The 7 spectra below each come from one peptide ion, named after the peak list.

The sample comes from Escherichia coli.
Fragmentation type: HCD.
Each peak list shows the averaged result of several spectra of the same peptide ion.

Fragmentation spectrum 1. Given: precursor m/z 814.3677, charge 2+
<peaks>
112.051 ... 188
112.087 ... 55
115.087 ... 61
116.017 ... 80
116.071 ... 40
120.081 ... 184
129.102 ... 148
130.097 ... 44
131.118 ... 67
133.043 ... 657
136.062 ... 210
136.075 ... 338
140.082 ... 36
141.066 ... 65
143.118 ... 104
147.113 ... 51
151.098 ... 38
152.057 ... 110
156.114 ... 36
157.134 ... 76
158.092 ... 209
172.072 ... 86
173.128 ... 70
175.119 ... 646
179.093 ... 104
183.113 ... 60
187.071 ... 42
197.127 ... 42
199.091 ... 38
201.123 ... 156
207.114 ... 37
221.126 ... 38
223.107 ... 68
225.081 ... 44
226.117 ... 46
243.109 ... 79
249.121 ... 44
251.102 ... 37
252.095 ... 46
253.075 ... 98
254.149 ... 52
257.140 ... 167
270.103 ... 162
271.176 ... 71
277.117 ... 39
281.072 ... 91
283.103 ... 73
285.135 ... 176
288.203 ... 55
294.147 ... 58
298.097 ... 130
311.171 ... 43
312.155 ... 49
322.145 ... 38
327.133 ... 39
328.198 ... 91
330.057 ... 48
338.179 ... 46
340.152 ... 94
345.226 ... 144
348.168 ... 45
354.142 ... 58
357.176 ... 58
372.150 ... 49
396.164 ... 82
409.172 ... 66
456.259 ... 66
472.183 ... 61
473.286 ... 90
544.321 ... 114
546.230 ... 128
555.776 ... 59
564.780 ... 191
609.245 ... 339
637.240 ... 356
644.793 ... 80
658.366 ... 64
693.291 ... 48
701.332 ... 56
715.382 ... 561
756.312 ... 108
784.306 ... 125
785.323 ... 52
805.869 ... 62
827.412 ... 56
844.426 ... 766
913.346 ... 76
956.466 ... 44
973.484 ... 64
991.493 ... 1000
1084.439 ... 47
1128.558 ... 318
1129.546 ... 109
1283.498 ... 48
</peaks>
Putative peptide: Q(pyro)DLC(cam)HFEGNAQGIR (0.99)
Molecular formula: C68H102N22O23S
Monoisotopic mass: 1626.7209 Da
Bond coverage: 12 of 13
Protein: Deoxyguanosinetriphosphate triphosphohydrolase (dgt, P15723)
Labelled peaks: 175.119 -> y1; 288.203 -> y2; 345.226 -> y3; 473.286 -> y4; 544.321 -> y5; 658.366 -> y6; 715.382 -> y7; 844.426 -> y8; 991.493 -> y9; 1128.558 -> y10; 564.780 -> y10 2+; 644.793 -> y11 2+; 701.332 -> y12 2+; 340.152 -> b3; 637.240 -> b5; 784.306 -> b6; 913.346 -> b7; 1084.439 -> b9; 1283.498 -> b11; 158.092 -> y1-NH3; 271.176 -> y2-NH3; 328.198 -> y3-NH3; 456.259 -> y4-NH3; 827.412 -> y8-NH3; 973.484 -> y9-H2O; 555.776 -> y10-H2O 2+; 322.145 -> b3-H2O; 312.155 -> a3; 609.245 -> a5; 756.312 -> a6; 805.869 -> p-NH3 2+; 172.072 -> int. GN; 187.071 -> int. EG; 243.109 -> int. GNA; 249.121 -> int. FE-CO; 257.140 -> int. HF-CO; 270.103 -> int. C(cam)H-CO; 277.117 -> int. FE; 285.135 -> int. HF; 298.097 -> int. C(cam)H; 372.150 -> int. EGNA; 112.087 -> imm R-NH3; 120.081 -> imm F; 133.043 -> imm C(cam); 1129.546 -> y10 isotope

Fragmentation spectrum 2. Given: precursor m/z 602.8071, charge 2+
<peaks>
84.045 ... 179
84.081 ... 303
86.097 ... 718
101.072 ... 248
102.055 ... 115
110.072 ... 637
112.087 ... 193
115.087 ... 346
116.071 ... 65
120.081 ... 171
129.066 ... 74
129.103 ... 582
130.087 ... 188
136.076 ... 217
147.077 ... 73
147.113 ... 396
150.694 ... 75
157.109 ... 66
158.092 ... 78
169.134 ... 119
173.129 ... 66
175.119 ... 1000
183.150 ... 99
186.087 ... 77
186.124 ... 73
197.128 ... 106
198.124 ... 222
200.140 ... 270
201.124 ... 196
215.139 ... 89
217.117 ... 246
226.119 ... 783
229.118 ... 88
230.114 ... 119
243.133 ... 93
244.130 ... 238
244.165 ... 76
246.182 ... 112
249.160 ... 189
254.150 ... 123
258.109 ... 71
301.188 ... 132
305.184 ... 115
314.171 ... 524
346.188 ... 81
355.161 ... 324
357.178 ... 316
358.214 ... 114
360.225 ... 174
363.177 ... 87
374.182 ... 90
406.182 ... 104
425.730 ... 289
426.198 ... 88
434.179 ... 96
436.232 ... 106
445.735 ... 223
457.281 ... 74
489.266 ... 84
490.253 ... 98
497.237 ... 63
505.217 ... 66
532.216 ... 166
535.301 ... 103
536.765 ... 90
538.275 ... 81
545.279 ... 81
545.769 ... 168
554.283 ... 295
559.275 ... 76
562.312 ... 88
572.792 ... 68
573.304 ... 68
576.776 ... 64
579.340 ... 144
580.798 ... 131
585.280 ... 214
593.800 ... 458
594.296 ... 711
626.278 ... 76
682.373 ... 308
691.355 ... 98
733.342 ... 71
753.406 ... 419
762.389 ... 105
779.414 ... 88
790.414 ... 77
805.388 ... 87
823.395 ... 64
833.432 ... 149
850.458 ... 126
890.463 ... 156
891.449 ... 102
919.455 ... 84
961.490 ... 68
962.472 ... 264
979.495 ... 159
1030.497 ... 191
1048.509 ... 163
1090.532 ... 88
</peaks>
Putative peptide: PQEAAEFTRR (0.99)
Molecular formula: C51H81N17O17
Monoisotopic mass: 1203.5996 Da
Bond coverage: 7 of 9
Protein: Transketolase 1 (tktA, P27302)
Labelled peaks: 175.119 -> y1; 579.340 -> y4; 779.414 -> y6; 850.458 -> y7; 425.730 -> y7 2+; 979.495 -> y8; 490.253 -> y8 2+; 554.283 -> y9 2+; 226.119 -> b2; 355.161 -> b3; 426.198 -> b4; 497.237 -> b5; 626.278 -> b6; 1030.497 -> b9; 157.109 -> y1-H2O; 158.092 -> y1-NH3; 562.312 -> y4-NH3; 691.355 -> y5-NH3; 762.389 -> y6-NH3; 833.432 -> y7-NH3; 961.490 -> y8-H2O; 962.472 -> y8-NH3; 1090.532 -> y9-NH3; 545.279 -> y9-H2O 2+; 545.769 -> y9-NH3 2+; 198.124 -> a2; 593.800 -> p-H2O 2+; 594.296 -> p-NH3 2+; 84.045 -> imm E-H2O; 101.072 -> imm Q; 102.055 -> imm E; 112.087 -> imm R-NH3; 120.081 -> imm F

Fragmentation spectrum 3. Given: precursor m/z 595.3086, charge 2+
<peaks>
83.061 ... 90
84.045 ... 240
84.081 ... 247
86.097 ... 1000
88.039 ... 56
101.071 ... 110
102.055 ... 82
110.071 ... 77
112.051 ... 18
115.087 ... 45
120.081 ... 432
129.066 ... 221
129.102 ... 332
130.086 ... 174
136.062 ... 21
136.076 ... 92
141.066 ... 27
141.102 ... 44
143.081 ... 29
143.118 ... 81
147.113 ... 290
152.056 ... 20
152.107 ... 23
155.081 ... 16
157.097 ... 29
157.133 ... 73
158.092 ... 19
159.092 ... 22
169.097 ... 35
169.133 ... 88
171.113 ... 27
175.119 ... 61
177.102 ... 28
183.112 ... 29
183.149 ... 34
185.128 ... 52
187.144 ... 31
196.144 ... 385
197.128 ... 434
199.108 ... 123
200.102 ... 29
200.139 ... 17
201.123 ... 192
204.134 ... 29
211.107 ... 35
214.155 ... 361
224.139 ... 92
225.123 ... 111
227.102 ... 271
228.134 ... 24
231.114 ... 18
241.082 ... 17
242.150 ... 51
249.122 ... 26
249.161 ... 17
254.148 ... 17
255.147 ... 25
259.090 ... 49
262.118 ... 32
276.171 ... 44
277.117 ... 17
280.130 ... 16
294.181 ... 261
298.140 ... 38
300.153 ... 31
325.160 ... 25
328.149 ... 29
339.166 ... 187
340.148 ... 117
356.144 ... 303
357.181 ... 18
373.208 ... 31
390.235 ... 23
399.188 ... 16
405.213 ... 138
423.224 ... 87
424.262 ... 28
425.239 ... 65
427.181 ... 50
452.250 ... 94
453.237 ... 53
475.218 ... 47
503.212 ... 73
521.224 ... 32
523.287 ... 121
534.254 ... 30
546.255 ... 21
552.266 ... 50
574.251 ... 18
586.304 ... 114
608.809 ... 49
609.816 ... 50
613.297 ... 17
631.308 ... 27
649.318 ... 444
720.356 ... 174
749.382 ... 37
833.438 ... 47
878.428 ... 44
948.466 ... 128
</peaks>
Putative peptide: QIDLAPEEFK (0.99)
Molecular formula: C54H84N12O18
Monoisotopic mass: 1188.6027 Da
Bond coverage: 8 of 9
Protein: Putative lipoprotein AcfD homolog (yghJ, P0CK95)
Labelled peaks: 147.113 -> y1; 294.181 -> y2; 423.224 -> y3; 552.266 -> y4; 649.318 -> y5; 325.160 -> y5 2+; 720.356 -> y6; 833.438 -> y7; 948.466 -> y8; 242.150 -> b2; 357.181 -> b3; 129.102 -> y1-H2O; 130.086 -> y1-NH3; 276.171 -> y2-H2O; 405.213 -> y3-H2O; 534.254 -> y4-H2O; 631.308 -> y5-H2O; 224.139 -> b2-H2O; 225.123 -> b2-NH3; 339.166 -> b3-H2O; 340.148 -> b3-NH3; 452.250 -> b4-H2O; 453.237 -> b4-NH3; 523.287 -> b5-H2O; 749.382 -> b7-H2O; 878.428 -> b8-H2O; 101.071 -> a1; 214.155 -> a2; 586.304 -> p-H2O 2+; 141.102 -> int. AP-CO; 157.133 -> int. LA-CO; 169.097 -> int. AP; 185.128 -> int. LA; 199.108 -> int. PE-CO; 227.102 -> int. PE; 241.082 -> int. EE-H2O; 249.122 -> int. EF-CO; 259.090 -> int. EE; 277.117 -> int. EF; 280.130 -> int. APE-H2O; 298.140 -> int. APE; 300.153 -> int. DLA; 356.144 -> int. PEE; 427.181 -> int. APEE; 503.212 -> int. PEEF; 84.045 -> imm E-H2O; 84.081 -> imm K-NH3; 86.097 -> imm L/I; 88.039 -> imm D; 102.055 -> imm E; 120.081 -> imm F

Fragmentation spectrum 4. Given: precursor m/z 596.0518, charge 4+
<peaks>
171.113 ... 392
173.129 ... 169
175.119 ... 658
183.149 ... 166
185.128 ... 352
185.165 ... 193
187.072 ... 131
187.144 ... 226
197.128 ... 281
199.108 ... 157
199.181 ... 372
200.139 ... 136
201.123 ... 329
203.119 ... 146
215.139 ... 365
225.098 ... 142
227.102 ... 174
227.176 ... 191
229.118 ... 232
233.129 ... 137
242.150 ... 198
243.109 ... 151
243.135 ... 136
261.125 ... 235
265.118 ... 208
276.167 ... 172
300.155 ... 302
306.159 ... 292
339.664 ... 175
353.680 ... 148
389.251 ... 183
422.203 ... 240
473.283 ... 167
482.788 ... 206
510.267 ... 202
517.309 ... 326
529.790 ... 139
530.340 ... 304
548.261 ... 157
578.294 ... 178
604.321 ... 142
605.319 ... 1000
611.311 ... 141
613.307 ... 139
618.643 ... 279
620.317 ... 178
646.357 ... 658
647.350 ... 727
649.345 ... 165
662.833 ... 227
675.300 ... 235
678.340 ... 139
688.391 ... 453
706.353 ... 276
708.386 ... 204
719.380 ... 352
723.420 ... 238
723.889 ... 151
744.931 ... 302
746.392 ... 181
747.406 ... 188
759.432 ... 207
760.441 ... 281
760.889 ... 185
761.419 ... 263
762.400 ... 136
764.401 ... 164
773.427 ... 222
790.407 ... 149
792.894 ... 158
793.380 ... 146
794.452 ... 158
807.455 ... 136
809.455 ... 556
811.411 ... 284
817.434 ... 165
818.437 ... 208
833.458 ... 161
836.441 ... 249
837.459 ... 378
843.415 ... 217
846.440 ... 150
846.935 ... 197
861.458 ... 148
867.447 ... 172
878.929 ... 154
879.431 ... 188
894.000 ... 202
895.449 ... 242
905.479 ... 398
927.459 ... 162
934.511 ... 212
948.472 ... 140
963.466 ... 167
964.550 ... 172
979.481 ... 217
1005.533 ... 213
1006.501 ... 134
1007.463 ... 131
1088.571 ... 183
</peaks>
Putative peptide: QNLTAPATM(ox)IDWRPVVHEMR (0.99)
Molecular formula: C103H165N31O30S2
Monoisotopic mass: 2380.1780 Da
Bond coverage: 12 of 19
Protein: Xaa-Pro aminopeptidase (pepP, P15034)
Labelled peaks: 175.119 -> y1; 306.159 -> y2; 867.447 -> y7; 605.319 -> y9 2+; 662.833 -> y10 2+; 719.380 -> y11 2+; 792.894 -> y12 2+; 843.415 -> y13 2+; 878.929 -> y14 2+; 927.459 -> y15 2+; 618.643 -> y15 3+; 243.109 -> b2; 905.479 -> b16 2+; 1005.533 -> y8-H2O; 760.889 -> y12-CH4SO 2+; 811.411 -> y13-CH4SO 2+; 225.098 -> b2-H2O; 510.267 -> b5-H2O; 846.935 -> b15-H2O 2+; 879.431 -> y14 2+ isotope

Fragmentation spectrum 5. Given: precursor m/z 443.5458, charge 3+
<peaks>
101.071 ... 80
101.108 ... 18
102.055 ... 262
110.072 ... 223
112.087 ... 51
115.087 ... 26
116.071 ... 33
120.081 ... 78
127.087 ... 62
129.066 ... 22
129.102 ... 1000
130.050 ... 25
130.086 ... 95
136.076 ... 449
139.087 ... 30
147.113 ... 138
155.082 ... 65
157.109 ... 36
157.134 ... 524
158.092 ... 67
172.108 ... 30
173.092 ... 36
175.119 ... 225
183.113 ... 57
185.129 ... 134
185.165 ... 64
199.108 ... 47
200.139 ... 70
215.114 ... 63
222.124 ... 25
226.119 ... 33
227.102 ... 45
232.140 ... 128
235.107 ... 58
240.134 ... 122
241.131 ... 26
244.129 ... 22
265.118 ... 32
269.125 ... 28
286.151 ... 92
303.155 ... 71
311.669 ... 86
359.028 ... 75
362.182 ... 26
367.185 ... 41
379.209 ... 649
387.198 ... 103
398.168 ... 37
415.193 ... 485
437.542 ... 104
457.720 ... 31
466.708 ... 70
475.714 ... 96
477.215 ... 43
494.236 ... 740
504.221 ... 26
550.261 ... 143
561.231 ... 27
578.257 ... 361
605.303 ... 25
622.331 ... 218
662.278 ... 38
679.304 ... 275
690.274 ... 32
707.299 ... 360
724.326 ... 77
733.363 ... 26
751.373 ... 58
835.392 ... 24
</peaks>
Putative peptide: REEYEKDFGR (0.99)
Molecular formula: C57H85N17O20
Monoisotopic mass: 1327.6157 Da
Bond coverage: 8 of 9
Protein: Threonine/serine transporter TdcC (tdcC, P0AAD8)
Labelled peaks: 175.119 -> y1; 232.140 -> y2; 379.209 -> y3; 494.236 -> y4; 622.331 -> y5; 311.669 -> y5 2+; 751.373 -> y6; 457.720 -> y7 2+; 286.151 -> b2; 415.193 -> b3; 578.257 -> b4; 707.299 -> b5; 835.392 -> b6; 475.714 -> b7 2+; 157.109 -> y1-H2O; 158.092 -> y1-NH3; 215.114 -> y2-NH3; 362.182 -> y3-NH3; 605.303 -> y5-NH3; 303.155 -> y5-NH3 2+; 733.363 -> y6-H2O; 367.185 -> y6-H2O 2+; 269.125 -> b2-NH3; 398.168 -> b3-NH3; 561.231 -> b4-NH3; 690.274 -> b5-NH3; 466.708 -> b7-H2O 2+; 387.198 -> a3; 550.261 -> a4; 679.304 -> a5; 437.542 -> p-H2O 3+; 244.129 -> int. KD; 101.108 -> imm K; 102.055 -> imm E; 112.087 -> imm R-NH3; 120.081 -> imm F; 136.076 -> imm Y

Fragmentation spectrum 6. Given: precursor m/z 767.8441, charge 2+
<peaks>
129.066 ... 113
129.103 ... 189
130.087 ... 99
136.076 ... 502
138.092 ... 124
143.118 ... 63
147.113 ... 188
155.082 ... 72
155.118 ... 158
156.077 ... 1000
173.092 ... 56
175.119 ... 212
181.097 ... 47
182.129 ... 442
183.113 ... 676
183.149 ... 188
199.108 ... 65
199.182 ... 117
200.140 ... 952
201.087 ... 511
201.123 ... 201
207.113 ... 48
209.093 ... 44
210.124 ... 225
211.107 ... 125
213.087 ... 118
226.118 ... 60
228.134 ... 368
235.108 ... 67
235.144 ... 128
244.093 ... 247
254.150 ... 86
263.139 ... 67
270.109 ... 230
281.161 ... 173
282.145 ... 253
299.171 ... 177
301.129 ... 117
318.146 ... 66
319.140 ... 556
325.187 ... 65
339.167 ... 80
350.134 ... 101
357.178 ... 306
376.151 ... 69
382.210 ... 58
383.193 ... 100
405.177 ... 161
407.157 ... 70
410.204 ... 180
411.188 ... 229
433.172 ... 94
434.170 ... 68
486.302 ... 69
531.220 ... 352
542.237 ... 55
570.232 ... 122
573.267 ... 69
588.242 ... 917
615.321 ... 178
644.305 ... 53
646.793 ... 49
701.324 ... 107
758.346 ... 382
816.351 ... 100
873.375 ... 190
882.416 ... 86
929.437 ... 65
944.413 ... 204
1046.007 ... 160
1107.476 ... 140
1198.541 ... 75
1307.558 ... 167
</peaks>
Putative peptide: QVAEYADGIGPDYH (0.99)
Molecular formula: C68H95N17O24
Monoisotopic mass: 1533.6736 Da
Bond coverage: 12 of 13
Protein: Glycerophosphodiester phosphodiesterase, periplasmic (glpQ, P09394)
Labelled peaks: 156.077 -> y1; 319.140 -> y2; 434.170 -> y3; 531.220 -> y4; 588.242 -> y5; 701.324 -> y6; 758.346 -> y7; 873.375 -> y8; 944.413 -> y9; 1107.476 -> y10; 1307.558 -> y12; 228.134 -> b2; 299.171 -> b3; 301.129 -> y2-H2O; 570.232 -> y5-H2O; 210.124 -> b2-H2O; 211.107 -> b2-NH3; 281.161 -> b3-H2O; 282.145 -> b3-NH3; 410.204 -> b4-H2O; 411.188 -> b4-NH3; 573.267 -> b5-H2O; 644.305 -> b6-H2O; 816.351 -> b8-H2O; 929.437 -> b9-H2O; 1198.541 -> b12-H2O; 200.140 -> a2; 155.082 -> int. GP; 173.092 -> int. AE-CO; 201.087 -> int. AE; 207.113 -> int. YA-CO; 213.087 -> int. PD; 235.108 -> int. YA; 244.093 -> int. ADG; 270.109 -> int. GPD; 325.187 -> int. GIGP; 350.134 -> int. YAD; 357.178 -> int. ADGI; 376.151 -> int. PDY; 383.193 -> int. IGPD; 407.157 -> int. YADG; 433.172 -> int. GPDY; 136.076 -> imm Y

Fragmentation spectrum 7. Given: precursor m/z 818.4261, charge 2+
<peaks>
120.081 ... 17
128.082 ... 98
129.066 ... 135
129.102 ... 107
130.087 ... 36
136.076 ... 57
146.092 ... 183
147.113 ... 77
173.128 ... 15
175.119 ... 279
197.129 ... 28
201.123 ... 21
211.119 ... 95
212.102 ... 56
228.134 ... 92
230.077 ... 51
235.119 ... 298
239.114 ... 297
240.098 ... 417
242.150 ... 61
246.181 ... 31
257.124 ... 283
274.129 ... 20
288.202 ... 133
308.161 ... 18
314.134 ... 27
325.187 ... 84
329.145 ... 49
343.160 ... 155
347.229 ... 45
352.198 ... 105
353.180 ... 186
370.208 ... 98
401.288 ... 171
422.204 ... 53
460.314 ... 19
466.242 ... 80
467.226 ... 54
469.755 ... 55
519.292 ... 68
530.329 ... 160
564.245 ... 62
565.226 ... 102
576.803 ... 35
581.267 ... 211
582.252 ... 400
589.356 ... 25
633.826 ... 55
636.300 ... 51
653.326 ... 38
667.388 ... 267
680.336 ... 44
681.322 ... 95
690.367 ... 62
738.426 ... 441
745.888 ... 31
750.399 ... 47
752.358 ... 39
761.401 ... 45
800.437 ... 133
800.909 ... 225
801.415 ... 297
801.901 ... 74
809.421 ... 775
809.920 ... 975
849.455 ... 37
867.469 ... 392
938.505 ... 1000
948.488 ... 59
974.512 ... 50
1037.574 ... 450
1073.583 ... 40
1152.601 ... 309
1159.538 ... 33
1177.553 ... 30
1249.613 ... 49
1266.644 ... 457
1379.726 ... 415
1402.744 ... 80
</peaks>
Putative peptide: QQLNDVAEAHELLR (0.99)
Molecular formula: C69H114N22O24
Monoisotopic mass: 1634.8376 Da
Bond coverage: 12 of 13
Protein: Probable pyruvate-flavodoxin oxidoreductase (ydbK, P52647)
Labelled peaks: 175.119 -> y1; 288.202 -> y2; 401.288 -> y3; 530.329 -> y4; 667.388 -> y5; 738.426 -> y6; 867.469 -> y7; 938.505 -> y8; 469.755 -> y8 2+; 1037.574 -> y9; 519.292 -> y9 2+; 1152.601 -> y10; 576.803 -> y10 2+; 1266.644 -> y11; 633.826 -> y11 2+; 1379.726 -> y12; 690.367 -> y12 2+; 257.124 -> b2; 370.208 -> b3; 849.455 -> y7-H2O; 1249.613 -> y11-NH3; 745.888 -> y13-NH3 2+; 239.114 -> b2-H2O; 240.098 -> b2-NH3; 352.198 -> b3-H2O; 353.180 -> b3-NH3; 466.242 -> b4-H2O; 467.226 -> b4-NH3; 581.267 -> b5-H2O; 582.252 -> b5-NH3; 680.336 -> b6-H2O; 681.322 -> b6-NH3; 752.358 -> b7-NH3; 809.421 -> p-H2O 2+; 809.920 -> p-NH3 2+; 228.134 -> int. LN; 230.077 -> int. ND; 242.150 -> int. QL; 329.145 -> int. NDV; 343.160 -> int. LND